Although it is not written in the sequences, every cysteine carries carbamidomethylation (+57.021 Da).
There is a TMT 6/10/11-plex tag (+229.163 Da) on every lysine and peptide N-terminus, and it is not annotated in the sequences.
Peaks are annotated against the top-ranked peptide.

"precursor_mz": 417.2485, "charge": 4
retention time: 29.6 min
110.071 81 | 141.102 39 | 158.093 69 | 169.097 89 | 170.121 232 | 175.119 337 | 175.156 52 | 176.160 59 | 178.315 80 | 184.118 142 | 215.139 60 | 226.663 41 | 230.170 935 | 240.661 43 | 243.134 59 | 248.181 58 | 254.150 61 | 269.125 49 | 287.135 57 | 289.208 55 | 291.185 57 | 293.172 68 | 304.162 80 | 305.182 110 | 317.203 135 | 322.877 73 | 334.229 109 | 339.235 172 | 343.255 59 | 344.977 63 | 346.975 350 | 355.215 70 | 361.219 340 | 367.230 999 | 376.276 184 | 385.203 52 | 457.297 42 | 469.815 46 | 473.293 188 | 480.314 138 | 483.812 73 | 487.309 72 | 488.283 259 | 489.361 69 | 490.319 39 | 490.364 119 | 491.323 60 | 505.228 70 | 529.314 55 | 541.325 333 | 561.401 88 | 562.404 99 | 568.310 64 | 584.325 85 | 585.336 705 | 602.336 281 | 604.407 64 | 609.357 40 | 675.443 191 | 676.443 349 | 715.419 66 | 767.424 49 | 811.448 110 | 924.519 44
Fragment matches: 367.230 -> b1; 230.170 -> tag ion; 585.336 -> y5; 361.219 -> b5(3+); 175.119 -> y1; 541.325 -> b5(2+); 602.336 -> int(EKD); 488.283 -> y4; 473.293 -> int(KD); 339.235 -> a1; 184.118 -> b1(2+); 480.314 -> b2; 305.182 -> b3(2+); 169.097 -> int(PA); 584.325 -> int(EKD-H2O); 110.071 -> immonium H; 304.162 -> y2; 322.877 -> b4(3+); 483.812 -> b4(2+); 487.309 -> int(EK); 158.093 -> y1-NH3; 293.172 -> y5(2+); 715.419 -> int(IEKD); 568.310 -> y5-NH3; 215.139 -> int(IE-CO); 243.134 -> int(IE); 287.135 -> y2-NH3; 529.314 -> y7(2+); 240.661 -> b2(2+); 609.357 -> b3; 141.102 -> int(PA-CO)
Assignment: HIEKDPALER (near certain, 99%)
Formula: C68[13C]8H126N18[15N]2O21
Mass error: +2.0 ppm
Intensity explained: 66%
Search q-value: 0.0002
Order not shown by the fragments: A7-L8

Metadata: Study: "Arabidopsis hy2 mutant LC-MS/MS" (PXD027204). The biological source of the sample is Arabidopsis thaliana. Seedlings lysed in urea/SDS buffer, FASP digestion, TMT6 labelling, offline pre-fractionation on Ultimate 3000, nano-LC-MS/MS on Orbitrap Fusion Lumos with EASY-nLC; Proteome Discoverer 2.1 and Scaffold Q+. Sample conditions: strain: Col-4; material: seedlings; genotype: wild type; medium: half-strength Murashige and Skoog, 1% sucrose, agar; fraction: 5. Proteolysis: trypsin. Spectra were acquired by HCD fragmentation; the instrument was Orbitrap Fusion Lumos.